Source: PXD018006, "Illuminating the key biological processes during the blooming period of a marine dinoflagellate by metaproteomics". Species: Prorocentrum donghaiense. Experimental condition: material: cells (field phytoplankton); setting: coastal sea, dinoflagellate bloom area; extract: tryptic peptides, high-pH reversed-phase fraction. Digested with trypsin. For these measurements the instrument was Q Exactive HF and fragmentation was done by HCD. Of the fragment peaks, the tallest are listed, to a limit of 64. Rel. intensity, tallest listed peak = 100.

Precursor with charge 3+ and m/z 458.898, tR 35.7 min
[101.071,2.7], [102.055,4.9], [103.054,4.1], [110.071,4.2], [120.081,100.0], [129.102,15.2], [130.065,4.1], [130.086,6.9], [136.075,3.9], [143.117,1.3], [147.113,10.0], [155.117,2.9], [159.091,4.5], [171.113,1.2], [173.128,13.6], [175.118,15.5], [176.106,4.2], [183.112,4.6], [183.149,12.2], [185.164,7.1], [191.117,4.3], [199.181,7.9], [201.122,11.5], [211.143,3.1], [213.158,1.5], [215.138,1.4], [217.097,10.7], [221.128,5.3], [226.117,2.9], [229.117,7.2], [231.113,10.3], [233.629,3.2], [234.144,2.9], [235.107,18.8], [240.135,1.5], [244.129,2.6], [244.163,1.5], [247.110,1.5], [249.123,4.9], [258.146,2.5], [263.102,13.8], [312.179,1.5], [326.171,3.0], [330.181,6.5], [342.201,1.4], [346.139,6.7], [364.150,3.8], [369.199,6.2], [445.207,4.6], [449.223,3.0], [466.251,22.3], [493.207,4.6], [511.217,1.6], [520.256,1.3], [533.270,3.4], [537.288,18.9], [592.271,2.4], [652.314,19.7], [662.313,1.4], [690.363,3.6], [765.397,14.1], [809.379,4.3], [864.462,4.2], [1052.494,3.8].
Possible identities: {"FDFTVIDAPGHR": "98%"}
Mods: none
Formula: C63H91N17O18
Calculated mass: 1373.6728 Da
Protein match: Elongation factor 1-alpha (PMIC02512_LOCUS172, A0A7S2TAP8)
Residues: 85-96
Annotation:
ion	m/z
imm F	120.081
y4	466.251
y6	652.314
y5	537.288
a2	235.107
y1	175.118
y7	765.397
b2	263.102
int(TV-CO)	173.128
int(TV)	201.122
int(FT-H2O)	231.113
int(ID)	229.117
int(VI-CO)	185.164
int(DFT-H2O)	346.139
y3	369.199
int(FT-CO)	221.128
int(FT)	249.123
int(TV-H2O)	183.112
b4-H2O	493.207
imm H	110.071
y8	864.462
int(DFT)	364.150
y4++	233.629
y4-NH3	449.223
int(APG)	226.117
b5-H2O	592.271
b4	511.217
int(VI)	213.158
y2	312.179
y5-NH3	520.256